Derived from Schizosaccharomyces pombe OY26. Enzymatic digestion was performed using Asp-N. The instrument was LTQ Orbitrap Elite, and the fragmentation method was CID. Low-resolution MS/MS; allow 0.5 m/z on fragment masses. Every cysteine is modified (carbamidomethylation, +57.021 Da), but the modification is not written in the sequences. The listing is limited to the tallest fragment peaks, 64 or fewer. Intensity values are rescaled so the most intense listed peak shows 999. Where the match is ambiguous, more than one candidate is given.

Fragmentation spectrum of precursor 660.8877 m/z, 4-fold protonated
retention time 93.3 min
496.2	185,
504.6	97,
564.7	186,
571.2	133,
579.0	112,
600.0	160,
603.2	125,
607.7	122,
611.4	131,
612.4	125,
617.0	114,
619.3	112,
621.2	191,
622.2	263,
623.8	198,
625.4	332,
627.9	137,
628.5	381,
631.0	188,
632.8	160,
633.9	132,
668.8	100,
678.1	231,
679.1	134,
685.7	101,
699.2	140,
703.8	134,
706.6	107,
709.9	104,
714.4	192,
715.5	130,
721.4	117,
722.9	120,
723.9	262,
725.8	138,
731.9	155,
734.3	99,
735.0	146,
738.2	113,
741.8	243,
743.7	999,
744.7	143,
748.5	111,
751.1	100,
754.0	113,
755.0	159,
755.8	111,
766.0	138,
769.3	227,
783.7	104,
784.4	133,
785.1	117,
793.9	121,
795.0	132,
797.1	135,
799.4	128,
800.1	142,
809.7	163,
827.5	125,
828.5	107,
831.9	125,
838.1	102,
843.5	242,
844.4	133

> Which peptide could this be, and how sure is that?
DVEKLELKSIPVLESVHLHTKLI, probability 0.95

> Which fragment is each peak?
mz,ion
611.4,y5
743.7,y13 2+
714.4,b6
827.5,b7 +L
843.5,y15 2+ or y7-H2O

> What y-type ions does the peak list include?
y5 and y13.